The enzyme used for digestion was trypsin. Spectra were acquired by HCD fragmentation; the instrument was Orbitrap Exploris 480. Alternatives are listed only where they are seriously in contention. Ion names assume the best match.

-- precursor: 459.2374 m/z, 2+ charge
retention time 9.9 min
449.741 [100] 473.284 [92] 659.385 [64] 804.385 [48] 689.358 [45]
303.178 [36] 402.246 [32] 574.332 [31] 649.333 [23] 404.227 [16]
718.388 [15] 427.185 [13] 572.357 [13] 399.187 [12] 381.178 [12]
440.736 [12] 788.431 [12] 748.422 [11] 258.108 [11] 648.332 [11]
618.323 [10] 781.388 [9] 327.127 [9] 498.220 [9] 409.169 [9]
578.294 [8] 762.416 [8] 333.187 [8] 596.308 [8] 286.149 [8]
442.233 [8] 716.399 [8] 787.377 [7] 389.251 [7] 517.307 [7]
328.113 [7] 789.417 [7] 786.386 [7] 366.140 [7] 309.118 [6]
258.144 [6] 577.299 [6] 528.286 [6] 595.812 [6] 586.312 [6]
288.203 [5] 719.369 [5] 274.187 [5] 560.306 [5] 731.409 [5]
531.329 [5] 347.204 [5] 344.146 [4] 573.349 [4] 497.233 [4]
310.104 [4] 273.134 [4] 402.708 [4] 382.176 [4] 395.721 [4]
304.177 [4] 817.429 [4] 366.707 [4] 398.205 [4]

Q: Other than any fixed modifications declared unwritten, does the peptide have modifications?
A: None to report.

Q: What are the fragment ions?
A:
804.385: y7
689.358: y6
574.332: y5
389.251: y3
517.307: y4
288.203: y2
344.146: b3

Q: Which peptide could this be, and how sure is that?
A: LDDGQTIR
How sure: firm, 99%
Probable second peptide in the scan: QESVAVAGR/2 at m/z 458.75, with b2 258.108, y3 303.178, y4 402.246, y5 473.284, y7 659.385, y8 788.431